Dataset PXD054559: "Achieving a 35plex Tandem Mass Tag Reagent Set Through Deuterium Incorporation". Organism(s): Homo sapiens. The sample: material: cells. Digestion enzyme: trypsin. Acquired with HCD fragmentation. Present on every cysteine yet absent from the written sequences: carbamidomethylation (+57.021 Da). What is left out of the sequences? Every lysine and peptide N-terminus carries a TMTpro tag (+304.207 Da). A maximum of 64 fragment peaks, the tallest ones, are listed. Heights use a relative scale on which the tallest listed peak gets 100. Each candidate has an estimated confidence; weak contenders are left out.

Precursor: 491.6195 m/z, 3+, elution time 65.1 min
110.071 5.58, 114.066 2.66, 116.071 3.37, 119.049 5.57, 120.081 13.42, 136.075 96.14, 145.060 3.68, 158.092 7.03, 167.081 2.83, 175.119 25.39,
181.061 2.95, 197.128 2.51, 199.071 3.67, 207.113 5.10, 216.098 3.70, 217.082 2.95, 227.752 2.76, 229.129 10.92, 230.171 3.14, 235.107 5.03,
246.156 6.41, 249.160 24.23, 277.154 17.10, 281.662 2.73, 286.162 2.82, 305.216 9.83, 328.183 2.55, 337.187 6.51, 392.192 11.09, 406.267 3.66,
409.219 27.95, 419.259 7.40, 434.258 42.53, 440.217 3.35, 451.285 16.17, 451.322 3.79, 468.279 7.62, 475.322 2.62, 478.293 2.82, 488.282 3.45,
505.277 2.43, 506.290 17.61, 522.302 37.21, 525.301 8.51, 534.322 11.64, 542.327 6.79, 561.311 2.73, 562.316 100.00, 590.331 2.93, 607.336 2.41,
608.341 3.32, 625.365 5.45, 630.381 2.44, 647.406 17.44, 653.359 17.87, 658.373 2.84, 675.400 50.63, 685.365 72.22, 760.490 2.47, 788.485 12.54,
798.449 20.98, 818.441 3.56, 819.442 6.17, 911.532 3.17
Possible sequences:
#1 EQLLYLYAR: 99%
Mods: only the fixed ones | Calculated mass: 1471.8360 Da | Precursor error: +0.5 ppm | Matched intensity: 76% | Bonds covered: 8 of 8 | Protein: Acyl-CoA-binding domain-containing protein 6 (ACBD6, Q9BR61) | Position in protein: 63-71 | Organism: Homo sapiens | Observed mass: 1471.837 Da | Residues the ladder does not order: none
Ion assignments: 136.075 Imm-Y, 158.092 y1-NH3, 175.119 y1, 207.113 int(YA-CO), 229.129 y2-NH3, 235.107 int(YA), 246.156 y2, 249.160 int(LY-CO), 277.154 int(LY), 305.216 whole tag, 392.192 y3-NH3, 406.267 a1, 409.219 y3, 434.258 b1, 440.217 int(YLY), 505.277 y4-NH3, 522.302 y4, 534.322 a2, 562.316 b2, 647.406 a3, 658.373 b3-NH3, 675.400 b3, 685.365 y5, 760.490 a4, 788.485 b4, 798.449 y6, 911.532 y7